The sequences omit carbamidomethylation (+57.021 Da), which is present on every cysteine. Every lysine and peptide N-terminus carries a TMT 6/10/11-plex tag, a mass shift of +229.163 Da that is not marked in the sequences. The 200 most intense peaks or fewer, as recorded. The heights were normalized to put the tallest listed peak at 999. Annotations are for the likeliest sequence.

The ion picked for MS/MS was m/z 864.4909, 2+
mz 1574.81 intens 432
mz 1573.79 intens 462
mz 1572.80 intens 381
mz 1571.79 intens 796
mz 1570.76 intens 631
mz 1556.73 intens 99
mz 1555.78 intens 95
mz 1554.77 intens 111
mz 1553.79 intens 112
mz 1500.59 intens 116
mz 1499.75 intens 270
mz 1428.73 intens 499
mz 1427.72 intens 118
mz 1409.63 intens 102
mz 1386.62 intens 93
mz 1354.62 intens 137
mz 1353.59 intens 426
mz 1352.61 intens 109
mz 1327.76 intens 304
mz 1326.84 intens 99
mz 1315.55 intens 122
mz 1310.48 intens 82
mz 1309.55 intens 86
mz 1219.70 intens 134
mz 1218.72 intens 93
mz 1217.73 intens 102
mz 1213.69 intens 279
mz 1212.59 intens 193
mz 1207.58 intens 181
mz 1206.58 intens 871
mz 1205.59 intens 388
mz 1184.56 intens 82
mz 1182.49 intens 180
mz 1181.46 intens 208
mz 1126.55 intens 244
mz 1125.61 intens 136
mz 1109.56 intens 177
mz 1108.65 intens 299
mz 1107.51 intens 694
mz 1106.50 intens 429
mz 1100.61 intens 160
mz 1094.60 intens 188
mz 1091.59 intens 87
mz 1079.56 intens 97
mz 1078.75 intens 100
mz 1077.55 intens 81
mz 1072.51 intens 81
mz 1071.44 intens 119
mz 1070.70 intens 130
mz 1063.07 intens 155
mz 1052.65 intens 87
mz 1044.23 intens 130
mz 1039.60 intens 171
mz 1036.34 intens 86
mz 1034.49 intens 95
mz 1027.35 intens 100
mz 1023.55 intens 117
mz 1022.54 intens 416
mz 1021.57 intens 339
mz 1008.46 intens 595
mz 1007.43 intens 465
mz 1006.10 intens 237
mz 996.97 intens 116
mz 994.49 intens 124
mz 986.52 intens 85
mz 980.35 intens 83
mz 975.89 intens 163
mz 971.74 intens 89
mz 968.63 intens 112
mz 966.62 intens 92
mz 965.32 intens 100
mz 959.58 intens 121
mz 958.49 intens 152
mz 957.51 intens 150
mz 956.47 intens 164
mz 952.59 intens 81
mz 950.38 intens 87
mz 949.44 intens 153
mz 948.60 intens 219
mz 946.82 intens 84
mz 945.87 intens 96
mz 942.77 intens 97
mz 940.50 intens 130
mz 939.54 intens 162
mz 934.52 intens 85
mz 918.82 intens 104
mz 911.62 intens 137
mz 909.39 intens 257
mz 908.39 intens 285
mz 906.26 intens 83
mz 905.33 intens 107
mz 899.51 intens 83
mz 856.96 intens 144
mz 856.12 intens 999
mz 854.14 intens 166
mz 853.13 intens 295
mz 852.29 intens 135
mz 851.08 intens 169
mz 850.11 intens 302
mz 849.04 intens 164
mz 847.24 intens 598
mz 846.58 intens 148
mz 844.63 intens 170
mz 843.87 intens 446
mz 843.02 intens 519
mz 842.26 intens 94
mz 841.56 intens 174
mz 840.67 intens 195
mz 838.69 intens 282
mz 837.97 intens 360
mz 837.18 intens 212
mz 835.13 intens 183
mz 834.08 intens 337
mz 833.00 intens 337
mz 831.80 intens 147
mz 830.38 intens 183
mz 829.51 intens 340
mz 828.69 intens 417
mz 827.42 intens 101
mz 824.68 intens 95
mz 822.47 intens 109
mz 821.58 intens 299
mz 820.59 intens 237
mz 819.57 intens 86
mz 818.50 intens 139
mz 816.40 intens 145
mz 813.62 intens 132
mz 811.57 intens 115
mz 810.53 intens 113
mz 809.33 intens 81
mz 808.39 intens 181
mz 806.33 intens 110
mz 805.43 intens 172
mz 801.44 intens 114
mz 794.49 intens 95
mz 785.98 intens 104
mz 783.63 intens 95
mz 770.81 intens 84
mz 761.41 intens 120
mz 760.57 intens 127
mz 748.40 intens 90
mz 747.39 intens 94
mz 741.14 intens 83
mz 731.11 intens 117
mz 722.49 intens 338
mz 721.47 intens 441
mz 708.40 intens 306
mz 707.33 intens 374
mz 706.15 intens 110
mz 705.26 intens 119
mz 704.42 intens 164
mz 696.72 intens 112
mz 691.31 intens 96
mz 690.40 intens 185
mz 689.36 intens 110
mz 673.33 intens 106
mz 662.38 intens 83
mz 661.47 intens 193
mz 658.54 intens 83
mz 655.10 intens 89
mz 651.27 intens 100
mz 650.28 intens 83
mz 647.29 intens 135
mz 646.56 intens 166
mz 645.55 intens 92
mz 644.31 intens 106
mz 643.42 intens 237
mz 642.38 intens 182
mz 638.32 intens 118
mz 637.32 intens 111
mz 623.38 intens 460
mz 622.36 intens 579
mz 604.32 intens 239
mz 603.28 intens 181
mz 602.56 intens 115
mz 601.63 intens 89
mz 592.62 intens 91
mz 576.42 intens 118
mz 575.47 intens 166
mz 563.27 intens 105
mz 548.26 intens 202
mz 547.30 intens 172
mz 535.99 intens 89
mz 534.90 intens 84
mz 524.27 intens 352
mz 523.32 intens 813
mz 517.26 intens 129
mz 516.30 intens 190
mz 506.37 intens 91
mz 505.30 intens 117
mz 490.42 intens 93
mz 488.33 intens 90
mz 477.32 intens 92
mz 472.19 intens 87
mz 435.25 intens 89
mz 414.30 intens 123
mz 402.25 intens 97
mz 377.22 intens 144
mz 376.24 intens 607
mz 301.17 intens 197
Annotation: y1 (376.24) | y2 (523.32) | y3 (622.36) | y4 (721.47) | y5 (820.59) | y7 (1125.61) | y8 (1212.59) | y10 (1427.72) | b1 (301.17) | b2 (402.25) | b3 (516.30) | b4 (603.28) | b5 (690.40) | b6 (908.39) | b7 (1007.43) | b8 (1106.50) | b9 (1205.59) | b10 (1352.61) | y2-H2O (505.30) | y3-H2O (604.32) | y4-NH3 (704.42) | b5-NH3 (673.33) | a3 (488.33) | y1 iso1 (377.22) | y2 iso1 (524.27) | b5 iso1 (691.31)
Peptide: ATNSSW[Dioxidation]VVVFK
Probability correct: 90%
Close rivals: n/a
Modifications: dioxidation on W6 | Molecular formula: C74[13C]8H128N16[15N]2O22 | Precursor error: +0.7 ppm | Bond coverage: 10 of 10 | Protein: Clathrin coat assembly protein AP180 (Snap91, Q61548) | Taxon: Mus musculus

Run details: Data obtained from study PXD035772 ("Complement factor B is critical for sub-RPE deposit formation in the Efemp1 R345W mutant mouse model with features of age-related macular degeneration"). Sample origin: Mus musculus. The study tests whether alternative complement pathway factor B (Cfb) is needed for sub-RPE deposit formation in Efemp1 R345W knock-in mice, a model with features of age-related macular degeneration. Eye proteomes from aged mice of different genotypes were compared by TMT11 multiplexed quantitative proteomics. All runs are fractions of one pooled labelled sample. The protein sample was treated with trypsin for digestion. The instrument was Orbitrap Fusion Lumos, and the fragmentation method was CID. MS2 resolution: low (0.5 m/z tolerance).